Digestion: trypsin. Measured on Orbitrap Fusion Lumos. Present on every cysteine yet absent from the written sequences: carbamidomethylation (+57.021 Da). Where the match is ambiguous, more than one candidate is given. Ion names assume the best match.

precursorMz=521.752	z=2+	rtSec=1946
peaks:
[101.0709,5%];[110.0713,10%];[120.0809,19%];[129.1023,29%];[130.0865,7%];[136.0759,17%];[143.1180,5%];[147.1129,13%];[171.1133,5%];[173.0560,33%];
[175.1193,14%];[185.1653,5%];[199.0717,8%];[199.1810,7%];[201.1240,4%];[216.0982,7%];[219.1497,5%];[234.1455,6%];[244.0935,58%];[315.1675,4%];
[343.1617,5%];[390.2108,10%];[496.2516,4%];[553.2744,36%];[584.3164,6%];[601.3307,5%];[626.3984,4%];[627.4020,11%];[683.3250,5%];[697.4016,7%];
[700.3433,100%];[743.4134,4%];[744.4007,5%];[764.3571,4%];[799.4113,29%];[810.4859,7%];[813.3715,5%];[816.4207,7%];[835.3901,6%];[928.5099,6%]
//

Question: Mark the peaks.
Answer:
175.1193,y1+ +R
390.2108,y3+ +TN
553.2744,y4+ +Y
700.3433,y5+ +F
799.4113,y6+ +V
173.0560,b2+ +DG
244.0935,b3+ +A
343.1617,b4+ +V
216.0982,a3+
315.1675,a4+
143.1180,int(AV-CO)
171.1133,int(AV)
120.0809,Imm-F
136.0759,Imm-Y

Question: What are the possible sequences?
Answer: DGAVFYTNR (confidence 0.99)

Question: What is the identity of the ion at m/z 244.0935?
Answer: Assignment for m/z 244.0935: b3+, i.e. the first 3 residues (DGA), charge 1+.